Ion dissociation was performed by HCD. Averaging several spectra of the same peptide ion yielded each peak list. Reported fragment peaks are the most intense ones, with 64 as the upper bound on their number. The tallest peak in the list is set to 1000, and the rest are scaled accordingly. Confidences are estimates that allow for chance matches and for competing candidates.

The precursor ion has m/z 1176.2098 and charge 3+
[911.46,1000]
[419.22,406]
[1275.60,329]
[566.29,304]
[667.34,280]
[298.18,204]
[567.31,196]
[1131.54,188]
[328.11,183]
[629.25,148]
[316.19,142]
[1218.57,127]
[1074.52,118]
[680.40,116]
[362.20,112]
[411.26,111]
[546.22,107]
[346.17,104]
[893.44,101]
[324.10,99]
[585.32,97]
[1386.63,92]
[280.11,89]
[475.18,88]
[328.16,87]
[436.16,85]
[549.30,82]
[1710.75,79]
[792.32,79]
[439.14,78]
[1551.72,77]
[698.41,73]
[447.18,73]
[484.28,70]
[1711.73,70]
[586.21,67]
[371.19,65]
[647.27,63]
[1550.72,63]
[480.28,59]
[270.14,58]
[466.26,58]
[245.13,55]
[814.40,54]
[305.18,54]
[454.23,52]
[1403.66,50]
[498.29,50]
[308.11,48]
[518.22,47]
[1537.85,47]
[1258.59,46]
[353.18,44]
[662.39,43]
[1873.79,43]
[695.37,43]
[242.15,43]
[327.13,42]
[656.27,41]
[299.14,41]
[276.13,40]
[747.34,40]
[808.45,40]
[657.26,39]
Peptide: TLTISSLQPDDFATYYC[Carbamidomethyl]FQGSGYPFTFGGGTK
Match probability: 99%
Modifications: carbamidomethylation on C17 | Residues whose order the peaks leave open: T1-T3, I4-Y16, G30-K32
Matched peaks:
[911.46,1000] = y9
[419.22,406] = y5
[1275.60,329] = y13
[566.29,304] = y6
[667.34,280] = y7
[298.18,204] = b3-H2O
[567.31,196] = n/a
[1131.54,188] = y11
[328.11,183] = int(PDD)
[629.25,148] = n/a
[316.19,142] = b3
[1218.57,127] = y12
[1074.52,118] = y10
[680.40,116] = n/a
[362.20,112] = y4
[411.26,111] = b4-H2O
[546.22,107] = int(PDDFA)
[346.17,104] = int(PFT)
[893.44,101] = y9-H2O
[324.10,99] = int(YC[Carbamidomethyl])
[585.32,97] = b6-H2O
[1386.63,92] = y14-NH3
[280.11,89] = int(C[Carbamidomethyl]F-CO)
[475.18,88] = int(PDDF)
[328.16,87] = int(PFT-H2O)
[436.16,85] = int(C[Carbamidomethyl]FQ)
[549.30,82] = n/a
[1710.75,79] = y16
[792.32,79] = n/a
[439.14,78] = n/a
[1551.72,77] = y15 13C
[698.41,73] = b7-H2O
[447.18,73] = n/a
[484.28,70] = n/a
[1711.73,70] = y16 13C
[586.21,67] = n/a
[371.19,65] = n/a
[647.27,63] = int(PDDFAT)
[1550.72,63] = y15
[480.28,59] = n/a
[270.14,58] = n/a
[466.26,58] = n/a
[245.13,55] = int(PF)
[814.40,54] = y8
[305.18,54] = y3
[454.23,52] = int(LQPD)
[1403.66,50] = y14
[498.29,50] = b5-H2O
[308.11,48] = int(C[Carbamidomethyl]F)
[518.22,47] = n/a
[1537.85,47] = n/a
[1258.59,46] = n/a
[353.18,44] = n/a
[662.39,43] = n/a
[1873.79,43] = n/a
[695.37,43] = n/a
[242.15,43] = int(LQ)
[327.13,42] = int(YY)
[656.27,41] = n/a
[299.14,41] = int(YY-CO)
[276.13,40] = int(FQ)
[747.34,40] = n/a
[808.45,40] = n/a
[657.26,39] = n/a